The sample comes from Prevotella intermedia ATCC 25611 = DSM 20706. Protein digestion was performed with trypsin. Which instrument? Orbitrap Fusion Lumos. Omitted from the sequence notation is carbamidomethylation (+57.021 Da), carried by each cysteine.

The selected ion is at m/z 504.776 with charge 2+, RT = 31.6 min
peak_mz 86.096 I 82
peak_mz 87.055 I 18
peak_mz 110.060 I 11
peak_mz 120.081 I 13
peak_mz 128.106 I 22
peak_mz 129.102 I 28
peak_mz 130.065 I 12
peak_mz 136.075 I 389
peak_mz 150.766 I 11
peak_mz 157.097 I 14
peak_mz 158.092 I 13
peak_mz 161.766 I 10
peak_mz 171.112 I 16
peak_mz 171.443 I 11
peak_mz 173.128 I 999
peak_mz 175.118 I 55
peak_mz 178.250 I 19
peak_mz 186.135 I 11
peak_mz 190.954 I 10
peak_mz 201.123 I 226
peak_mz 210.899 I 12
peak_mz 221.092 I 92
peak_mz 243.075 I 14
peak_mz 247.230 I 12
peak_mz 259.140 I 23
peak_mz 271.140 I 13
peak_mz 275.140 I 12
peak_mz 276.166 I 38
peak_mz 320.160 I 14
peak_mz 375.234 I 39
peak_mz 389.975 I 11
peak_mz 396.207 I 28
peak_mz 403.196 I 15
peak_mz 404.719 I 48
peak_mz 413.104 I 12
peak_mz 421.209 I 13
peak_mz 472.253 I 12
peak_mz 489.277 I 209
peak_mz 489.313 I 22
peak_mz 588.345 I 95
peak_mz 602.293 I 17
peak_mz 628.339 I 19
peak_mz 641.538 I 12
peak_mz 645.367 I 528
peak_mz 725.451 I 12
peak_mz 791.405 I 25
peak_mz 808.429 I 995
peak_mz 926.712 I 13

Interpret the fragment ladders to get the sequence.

Precursor m/z 504.776 at 2+ works out to 1007.537 Da neutral mass.

y fragments, read from the C-terminus, starting with one water and one proton (19.018):
y1 175.118: +156.100 = R
y2 276.166: +101.048 = T
y3 375.234: +99.068 = V
y4 489.277: +114.043 = N
y5 588.345: +99.068 = V
y6 645.367: +57.022 = G
y7 808.429: +163.062 = Y
End of the y ladder to MH+: 200.12 = perhaps L/I + S, or T + V (order unknown)

b-ion series, N-terminus onward, starting at 1.007 (a proton):
b2 201.123: +200.116 = perhaps L/I + S, or T + V (order unknown)
b4 421.209: +220.086 = perhaps G + Y (order unknown)

What the steps support is <gap 200.116>YGVNVTR; they leave the rest open.

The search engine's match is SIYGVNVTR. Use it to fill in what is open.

200.116: SI, 200.116 by calculation
The peptide's calculated mass is 1007.540 Da.

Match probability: 99%
Labelled peaks: 175.118 y1, 276.166 y2, 375.234 y3, 489.277 y4, 588.345 y5, 645.367 y6, 808.429 y7, 404.719 y7++, 201.123 b2, 421.209 b4, 158.092 y1-NH3, 259.140 y2-NH3, 472.253 y4-NH3, 628.339 y6-NH3, 791.405 y7-NH3, 396.207 y7-NH3++, 403.196 b4-H2O, 173.128 a2, 129.102 int(GV-CO), 157.097 int(GV), 221.092 int(YG), 271.140 int(GVN), 320.160 int(YGV), 86.096 immonium L/I, 87.055 immonium N, 136.075 immonium Y